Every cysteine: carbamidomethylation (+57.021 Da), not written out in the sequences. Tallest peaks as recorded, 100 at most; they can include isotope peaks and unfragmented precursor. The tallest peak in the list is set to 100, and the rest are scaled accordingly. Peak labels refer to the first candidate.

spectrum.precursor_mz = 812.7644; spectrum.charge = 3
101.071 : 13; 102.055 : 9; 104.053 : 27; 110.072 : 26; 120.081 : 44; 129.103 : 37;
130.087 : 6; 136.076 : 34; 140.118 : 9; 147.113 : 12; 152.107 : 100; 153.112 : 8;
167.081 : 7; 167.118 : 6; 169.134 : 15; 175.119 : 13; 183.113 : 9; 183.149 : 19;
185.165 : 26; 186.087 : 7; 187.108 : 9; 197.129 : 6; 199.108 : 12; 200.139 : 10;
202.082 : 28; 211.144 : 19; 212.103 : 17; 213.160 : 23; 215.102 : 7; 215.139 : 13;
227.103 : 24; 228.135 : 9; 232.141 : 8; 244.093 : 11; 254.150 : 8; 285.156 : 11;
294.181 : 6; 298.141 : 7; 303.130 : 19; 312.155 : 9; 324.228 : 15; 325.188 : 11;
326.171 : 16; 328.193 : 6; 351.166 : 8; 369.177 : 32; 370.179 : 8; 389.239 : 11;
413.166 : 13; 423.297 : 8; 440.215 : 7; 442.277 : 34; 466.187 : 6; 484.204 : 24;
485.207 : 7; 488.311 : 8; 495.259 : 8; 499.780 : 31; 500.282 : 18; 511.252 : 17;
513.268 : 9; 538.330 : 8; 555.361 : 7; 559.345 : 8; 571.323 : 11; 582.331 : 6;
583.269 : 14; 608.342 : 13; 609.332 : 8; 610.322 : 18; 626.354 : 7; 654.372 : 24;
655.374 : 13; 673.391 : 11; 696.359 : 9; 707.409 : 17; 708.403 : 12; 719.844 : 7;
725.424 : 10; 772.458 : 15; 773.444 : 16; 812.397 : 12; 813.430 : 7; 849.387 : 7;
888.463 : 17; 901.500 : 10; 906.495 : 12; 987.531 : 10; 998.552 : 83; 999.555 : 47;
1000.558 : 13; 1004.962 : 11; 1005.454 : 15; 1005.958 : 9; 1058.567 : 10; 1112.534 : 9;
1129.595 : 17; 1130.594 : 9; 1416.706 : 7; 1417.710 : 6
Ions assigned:
147.113: y1 +K
389.239: y3 +LE
488.311: y4 +V
559.345: y5 +A
673.391: y6 +N
772.458: y7 +V
901.500: y8 +E
998.552: y9 +P
499.780: y9 2+
1129.595: y10 +M
202.082: b2 +SN
303.130: b3 +T
513.268: b5 +PI
626.354: b6 +L
725.424: b7 +V
129.103: y1-H2O
130.087: y1-NH3
328.193: y6-H2O 2+
1058.567: y19-H2O 2+
495.259: b5-H2O
608.342: b6-H2O
707.409: b7-H2O
285.156: int. VNA
324.228: int. PIL
326.171: int. PEV
369.177: int. DGK[+68.0262]
423.297: int. PILV
440.215: int. PEVN
484.204: int. DGK[+68.0262]D
511.252: int. PEVNA
610.322: int. PEVNAV
102.055: imm E
104.053: imm M
370.179: int. DGK[+68.0262] 13C
485.207: int. DGK[+68.0262]D 13C
500.282: y9 2+ 13C
999.555: y9 13C
1000.558: y9 13C2
1130.594: y10 13C
Putative peptide: SNTPILVDGK[+68.0262]DVMPEVNAVLEK (99%)
Molecular formula: C107H178N26O36S
Share of listed intensity explained: 43%
Bonds covered: 14 of 21
Protein's organism: Escherichia coli
Observed mass: 2435.271 Da
Stretches of unproven order: S1-N2, P4-I5, D8-V12, L20-E21

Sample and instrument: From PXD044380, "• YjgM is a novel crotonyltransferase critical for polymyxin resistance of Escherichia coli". The biological source of the sample is Escherichia coli. Digestion of the proteins employed trypsin. Mass spectrometer: Q Exactive. Fragmentation method: HCD.